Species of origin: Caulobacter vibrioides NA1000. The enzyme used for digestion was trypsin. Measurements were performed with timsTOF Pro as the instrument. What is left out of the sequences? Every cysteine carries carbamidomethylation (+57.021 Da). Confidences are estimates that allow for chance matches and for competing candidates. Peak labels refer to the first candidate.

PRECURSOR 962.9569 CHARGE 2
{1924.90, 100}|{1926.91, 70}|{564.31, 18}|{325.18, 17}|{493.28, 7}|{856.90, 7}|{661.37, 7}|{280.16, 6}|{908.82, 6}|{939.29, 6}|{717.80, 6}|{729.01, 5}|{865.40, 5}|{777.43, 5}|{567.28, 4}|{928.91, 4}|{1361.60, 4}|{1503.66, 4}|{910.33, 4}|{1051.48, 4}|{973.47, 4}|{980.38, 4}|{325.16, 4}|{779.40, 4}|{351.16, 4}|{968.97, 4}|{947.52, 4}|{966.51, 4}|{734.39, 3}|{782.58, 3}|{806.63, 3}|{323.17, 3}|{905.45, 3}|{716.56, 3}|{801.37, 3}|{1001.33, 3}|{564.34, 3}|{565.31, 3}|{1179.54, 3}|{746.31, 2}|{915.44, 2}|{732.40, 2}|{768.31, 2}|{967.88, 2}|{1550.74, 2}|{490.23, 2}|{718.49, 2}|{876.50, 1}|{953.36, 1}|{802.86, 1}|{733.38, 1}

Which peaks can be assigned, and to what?
325.18 is b(3); 490.23 is y(4); 493.28 is b(5); 564.31 is b(6); 661.37 is b(7); 732.40 is b(8); 768.31 is y(6); 980.38 is y(8); 1361.60 is y(13); 1503.66 is y(15); 1924.90 is precursor

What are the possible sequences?
PVQPAAPAAAAPDYDEGER
Confidence: firm, 99%

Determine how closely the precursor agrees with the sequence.
The expected m/z is 962.9554, making the error +1.5 ppm.

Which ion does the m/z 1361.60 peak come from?
The signal at m/z 1361.60 is annotated y(13): the last 13 residues (PAAAAPDYDEGER), charge 1+.